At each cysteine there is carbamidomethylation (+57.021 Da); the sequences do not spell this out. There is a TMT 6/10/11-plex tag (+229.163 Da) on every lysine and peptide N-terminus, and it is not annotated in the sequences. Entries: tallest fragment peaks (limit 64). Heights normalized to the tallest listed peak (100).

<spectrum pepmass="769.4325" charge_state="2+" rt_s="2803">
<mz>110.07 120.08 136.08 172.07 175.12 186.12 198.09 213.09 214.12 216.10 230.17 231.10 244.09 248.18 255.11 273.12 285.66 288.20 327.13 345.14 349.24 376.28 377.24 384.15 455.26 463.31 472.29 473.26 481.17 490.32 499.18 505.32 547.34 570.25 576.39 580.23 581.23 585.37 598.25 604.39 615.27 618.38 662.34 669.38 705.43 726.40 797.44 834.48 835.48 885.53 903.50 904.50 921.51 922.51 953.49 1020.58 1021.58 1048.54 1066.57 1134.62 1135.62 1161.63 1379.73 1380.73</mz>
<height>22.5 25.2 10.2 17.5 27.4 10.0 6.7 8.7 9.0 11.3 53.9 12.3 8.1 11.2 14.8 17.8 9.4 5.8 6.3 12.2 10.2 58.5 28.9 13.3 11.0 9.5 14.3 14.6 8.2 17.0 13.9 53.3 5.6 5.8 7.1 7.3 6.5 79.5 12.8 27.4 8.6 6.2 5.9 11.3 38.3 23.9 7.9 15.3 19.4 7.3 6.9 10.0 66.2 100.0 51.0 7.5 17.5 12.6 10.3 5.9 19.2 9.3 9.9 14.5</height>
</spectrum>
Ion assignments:
175.12: y1
288.20: y2
472.29: y4
585.37: y5
1048.54: y10
1161.63: y11
377.24: b1
490.32: b2
547.34: b3
618.38: b4
953.49: b7
1066.57: b8
455.26: y4-NH3
349.24: a1
120.08: immonium F
136.08: immonium Y
230.17: tag ion
Candidate: FIGAGYDIPSIR (0.99)
Elemental formula: C69[13C]4H113N16[15N]O19
Matched intensity: 32%
Bond coverage: 8 of 11
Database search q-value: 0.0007
Measured neutral mass: 1536.850 Da
Cleavage: one end was not made by the enzyme
Stretches of unproven order: G5-D7, P9-S10

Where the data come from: Sampled organism(s): Oceanidesulfovibrio marinus. Recorded for this sample: run type: fraction series; strain: CS1; material: cells. Digestion: trypsin. Spectra from Q Exactive Plus, fragmentation method HCD.